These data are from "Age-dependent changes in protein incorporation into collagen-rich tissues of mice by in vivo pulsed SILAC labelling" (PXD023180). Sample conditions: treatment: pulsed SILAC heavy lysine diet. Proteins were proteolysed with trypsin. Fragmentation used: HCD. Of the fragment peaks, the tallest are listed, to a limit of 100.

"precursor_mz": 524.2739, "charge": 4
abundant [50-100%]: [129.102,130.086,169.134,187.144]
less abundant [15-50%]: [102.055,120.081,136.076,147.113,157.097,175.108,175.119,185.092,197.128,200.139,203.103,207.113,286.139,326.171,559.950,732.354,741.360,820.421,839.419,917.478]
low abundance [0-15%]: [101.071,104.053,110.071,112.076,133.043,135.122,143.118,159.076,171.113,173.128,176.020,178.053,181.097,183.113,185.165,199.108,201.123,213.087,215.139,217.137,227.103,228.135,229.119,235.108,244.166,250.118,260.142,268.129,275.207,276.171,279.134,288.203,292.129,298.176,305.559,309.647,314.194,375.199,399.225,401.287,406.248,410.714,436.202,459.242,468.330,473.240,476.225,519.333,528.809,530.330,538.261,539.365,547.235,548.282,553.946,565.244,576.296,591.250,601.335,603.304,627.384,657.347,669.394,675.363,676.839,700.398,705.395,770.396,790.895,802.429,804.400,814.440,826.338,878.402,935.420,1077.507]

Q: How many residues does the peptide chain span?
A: It contains 18 residues.

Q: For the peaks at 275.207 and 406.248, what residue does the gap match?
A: That is a gap of 131.041, so it matches methionine (M) (residue mass 131.040).

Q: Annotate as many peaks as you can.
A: 147.113 -> y1; 275.207 -> y2; 406.248 -> y3; 519.333 -> y4; 705.395 -> y6; 820.421 -> y7; 410.714 -> y7(2+); 917.478 -> y8; 459.242 -> y8(2+); 1077.507 -> y9; 603.304 -> y10(2+); 676.839 -> y11(2+); 741.360 -> y12(2+); 790.895 -> y13(2+); 839.419 -> y14(2+); 559.950 -> y14(3+); 203.103 -> b2; 129.102 -> y1-H2O; 130.086 -> y1-NH3; 732.354 -> y12-H2O(2+); 185.092 -> b2-H2O; 286.139 -> b3-H2O; 399.225 -> b4-H2O; 175.108 -> a2; 326.171 -> int. PVE; 436.202 -> int. FKC[Carbamidomethyl]; 473.240 -> int. PVEF; 565.244 -> int. EFKC[Carbamidomethyl]; 601.335 -> int. PVEFK; 102.055 -> immonium E; 104.053 -> immonium M; 120.081 -> immonium F; 133.043 -> immonium C(cam)

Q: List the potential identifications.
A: TTTLPVEFKC[Carbamidomethyl]PDGEIMKK
Est. probability: 0.90
Not ruled out: none in contention

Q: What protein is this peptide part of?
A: CCN family member 2 (Ccn2, P29268), residues 297 to 314; the same sequence is also encoded elsewhere (other genes: 1).

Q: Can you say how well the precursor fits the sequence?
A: We calculate m/z 524.2707, so the error is +6.1 ppm.

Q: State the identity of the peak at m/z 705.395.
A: That's y6 at m/z 705.395, in other words the last 6 residues (GEIMKK), charge 1+.